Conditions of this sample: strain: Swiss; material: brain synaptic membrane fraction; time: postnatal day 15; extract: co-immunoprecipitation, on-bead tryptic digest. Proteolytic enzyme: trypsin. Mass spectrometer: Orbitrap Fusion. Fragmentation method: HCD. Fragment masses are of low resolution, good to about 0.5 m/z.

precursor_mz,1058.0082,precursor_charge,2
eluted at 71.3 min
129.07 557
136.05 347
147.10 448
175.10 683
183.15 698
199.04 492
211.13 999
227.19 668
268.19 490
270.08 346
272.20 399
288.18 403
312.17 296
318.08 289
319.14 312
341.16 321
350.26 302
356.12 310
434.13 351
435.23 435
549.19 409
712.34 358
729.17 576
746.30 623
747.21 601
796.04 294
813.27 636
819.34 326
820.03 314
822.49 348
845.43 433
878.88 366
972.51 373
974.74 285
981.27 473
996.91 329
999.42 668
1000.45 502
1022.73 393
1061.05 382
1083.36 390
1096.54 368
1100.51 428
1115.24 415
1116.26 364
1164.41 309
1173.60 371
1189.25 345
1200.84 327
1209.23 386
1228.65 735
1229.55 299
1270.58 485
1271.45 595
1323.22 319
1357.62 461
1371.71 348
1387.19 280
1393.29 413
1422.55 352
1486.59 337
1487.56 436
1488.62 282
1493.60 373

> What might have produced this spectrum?
1. LLETTAEEQQQDFM(ox)FLR: 99%

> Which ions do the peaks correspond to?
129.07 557 [unknown]
136.05 347 [unknown]
147.10 448 [unknown]
175.10 683 [y1]
183.15 698 [unknown]
199.04 492 [unknown]
211.13 999 [unknown]
227.19 668 [b2]
268.19 490 [unknown]
270.08 346 [unknown]
272.20 399 [unknown]
288.18 403 [y2]
312.17 296 [unknown]
318.08 289 [unknown]
319.14 312 [unknown]
341.16 321 [unknown]
350.26 302 [unknown]
356.12 310 [b3]
434.13 351 [unknown]
435.23 435 [y3]
549.19 409 [unknown]
712.34 358 [unknown]
729.17 576 [unknown]
746.30 623 [unknown]
747.21 601 [unknown]
796.04 294 [unknown]
813.27 636 [unknown]
819.34 326 [unknown]
820.03 314 [unknown]
822.49 348 [unknown]
845.43 433 [unknown]
878.88 366 [unknown]
972.51 373 [y7]
974.74 285 [unknown]
981.27 473 [unknown]
996.91 329 [unknown]
999.42 668 [unknown]
1000.45 502 [unknown]
1022.73 393 [unknown]
1061.05 382 [unknown]
1083.36 390 [unknown]
1096.54 368 [unknown]
1100.51 428 [y8]
1115.24 415 [unknown]
1116.26 364 [unknown]
1164.41 309 [unknown]
1173.60 371 [unknown]
1189.25 345 [unknown]
1200.84 327 [unknown]
1209.23 386 [unknown]
1228.65 735 [y9]
1229.55 299 [y9 M+1]
1270.58 485 [unknown]
1271.45 595 [unknown]
1323.22 319 [unknown]
1357.62 461 [y10]
1371.71 348 [unknown]
1387.19 280 [unknown]
1393.29 413 [unknown]
1422.55 352 [unknown]
1486.59 337 [y11]
1487.56 436 [unknown]
1488.62 282 [unknown]
1493.60 373 [unknown]

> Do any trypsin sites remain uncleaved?
No site was missed.

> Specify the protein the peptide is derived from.
tRNA methyltransferase 10 homolog C (Trmt10c, Q3UFY8), residues 160 to 176.